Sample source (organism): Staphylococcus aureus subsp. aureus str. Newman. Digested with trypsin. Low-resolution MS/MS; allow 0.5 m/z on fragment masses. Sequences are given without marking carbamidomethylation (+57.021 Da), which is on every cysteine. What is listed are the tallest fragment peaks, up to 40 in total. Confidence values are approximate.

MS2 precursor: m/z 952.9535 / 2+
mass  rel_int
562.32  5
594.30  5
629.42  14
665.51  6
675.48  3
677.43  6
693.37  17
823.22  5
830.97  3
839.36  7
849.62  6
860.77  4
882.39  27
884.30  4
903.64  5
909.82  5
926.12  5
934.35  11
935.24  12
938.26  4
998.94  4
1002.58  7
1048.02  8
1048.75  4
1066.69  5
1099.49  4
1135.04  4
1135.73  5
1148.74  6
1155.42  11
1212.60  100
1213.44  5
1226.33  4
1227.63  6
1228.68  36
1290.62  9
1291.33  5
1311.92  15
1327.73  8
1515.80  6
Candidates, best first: {"M(ox)LEGFVPIYESTVM(ox)EK": "fairly high"}
Modified residues: oxidation on M1 and oxidation on M14; Matched intensity: 41%; Measured neutral mass: 1903.892 Da
What each peak is: {"1212.60": "y_10+", "693.37": "b_6+", "1002.58": "y_8+", "839.36": "y_7+", "1515.80": "y_13+", "665.51": "a_6+", "1066.69": "b_9+", "594.30": "b_5+", "1213.44": "y_10+ isotope", "903.64": "b_8+", "675.48": "b_6-H2O+"}